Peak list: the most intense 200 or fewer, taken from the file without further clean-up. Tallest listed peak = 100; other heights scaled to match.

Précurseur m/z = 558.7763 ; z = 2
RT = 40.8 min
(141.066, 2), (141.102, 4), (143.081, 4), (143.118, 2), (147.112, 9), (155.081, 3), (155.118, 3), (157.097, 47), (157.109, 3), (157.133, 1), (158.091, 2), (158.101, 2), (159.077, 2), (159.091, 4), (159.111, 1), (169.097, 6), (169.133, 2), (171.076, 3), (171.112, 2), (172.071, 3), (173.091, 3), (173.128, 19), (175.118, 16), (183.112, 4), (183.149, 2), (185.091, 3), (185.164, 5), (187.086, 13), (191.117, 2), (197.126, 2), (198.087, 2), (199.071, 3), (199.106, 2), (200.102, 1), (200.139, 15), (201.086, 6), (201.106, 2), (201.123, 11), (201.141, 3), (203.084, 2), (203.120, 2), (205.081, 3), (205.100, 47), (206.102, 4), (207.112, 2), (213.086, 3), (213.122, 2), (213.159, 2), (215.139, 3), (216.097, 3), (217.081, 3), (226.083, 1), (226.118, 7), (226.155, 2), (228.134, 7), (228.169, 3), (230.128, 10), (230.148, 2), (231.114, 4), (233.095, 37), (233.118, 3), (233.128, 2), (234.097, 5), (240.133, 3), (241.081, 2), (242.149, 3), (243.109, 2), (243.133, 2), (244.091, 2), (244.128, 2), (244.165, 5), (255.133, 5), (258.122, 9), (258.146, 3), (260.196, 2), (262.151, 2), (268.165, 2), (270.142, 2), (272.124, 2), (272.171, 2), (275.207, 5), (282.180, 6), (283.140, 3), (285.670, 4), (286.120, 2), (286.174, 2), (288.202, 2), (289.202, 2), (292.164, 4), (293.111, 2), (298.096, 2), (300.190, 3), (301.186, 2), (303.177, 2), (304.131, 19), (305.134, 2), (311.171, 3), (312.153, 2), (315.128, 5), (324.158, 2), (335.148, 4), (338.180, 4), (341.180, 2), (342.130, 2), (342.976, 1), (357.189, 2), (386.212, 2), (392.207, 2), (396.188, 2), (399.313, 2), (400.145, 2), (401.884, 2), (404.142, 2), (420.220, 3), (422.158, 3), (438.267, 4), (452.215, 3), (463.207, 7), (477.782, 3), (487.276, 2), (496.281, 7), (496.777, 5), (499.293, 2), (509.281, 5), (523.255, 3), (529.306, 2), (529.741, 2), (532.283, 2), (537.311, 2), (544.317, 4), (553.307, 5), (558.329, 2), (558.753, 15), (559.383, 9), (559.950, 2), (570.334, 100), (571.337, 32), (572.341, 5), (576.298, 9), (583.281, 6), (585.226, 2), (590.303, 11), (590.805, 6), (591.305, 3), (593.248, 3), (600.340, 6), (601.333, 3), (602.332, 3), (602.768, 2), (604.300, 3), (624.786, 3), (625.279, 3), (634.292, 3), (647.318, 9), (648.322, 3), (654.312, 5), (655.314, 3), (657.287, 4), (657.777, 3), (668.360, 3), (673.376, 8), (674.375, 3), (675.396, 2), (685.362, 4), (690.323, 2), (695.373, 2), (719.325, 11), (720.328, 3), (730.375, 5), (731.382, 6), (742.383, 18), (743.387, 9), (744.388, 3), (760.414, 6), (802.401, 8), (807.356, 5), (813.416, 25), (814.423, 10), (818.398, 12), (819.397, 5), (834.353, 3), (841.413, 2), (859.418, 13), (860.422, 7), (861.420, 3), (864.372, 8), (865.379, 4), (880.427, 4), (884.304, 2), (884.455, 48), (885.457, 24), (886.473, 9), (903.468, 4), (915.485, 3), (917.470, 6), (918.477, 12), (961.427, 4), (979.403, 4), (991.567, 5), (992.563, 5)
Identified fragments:
y1	175.118
y2	288.202
y5	570.334
y5++	285.670
y6	685.362
y7	742.383
y8	813.416
y9	884.455
b2	233.095
b3	304.131
y1-H2O	157.109
y1-NH3	158.091
y5-NH3	553.307
b3-H2O	286.120
a2	205.100
internal AAG	200.102
internal AGD	244.091
internal PAN	283.140
internal AAGD	315.128
a2 M+1	206.102
b2 M+1	234.097
y5++ M+1	286.174
b3 M+1	305.134
y5 M+1	571.337
y5 M+2	572.341
y7 M+1	743.387
y7 M+2	744.388
y8 M+1	814.423
y9 M+1	885.457
Proposed sequence: TMAAGDPANLR 0.99
Modifications: none
Elemental formula: C45H77N15O16S
Precursor mass error: -1.2 ppm
Matched intensity: 38%
Cleavages seen: 7 of 10
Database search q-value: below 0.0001
Taxon: Homo sapiens
Observed mass: 1115.538 Da
Likely interfering peptide: VTVVDVNESR/2 at m/z 559.30, with b2 201.123, y2 262.151, b3 300.190, y5 604.300, y6 719.325, y7 818.398, y8 917.470

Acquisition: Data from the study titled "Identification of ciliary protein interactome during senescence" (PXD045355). Organism: Homo sapiens. Sample details: strain: RPTEC/TERT1; material: renal proximal tubular epithelial cells; genotype: APEX2 only; extract: streptavidin enrichment of biotinylated proteins. Enzyme: trypsin. Recorded on Q Exactive.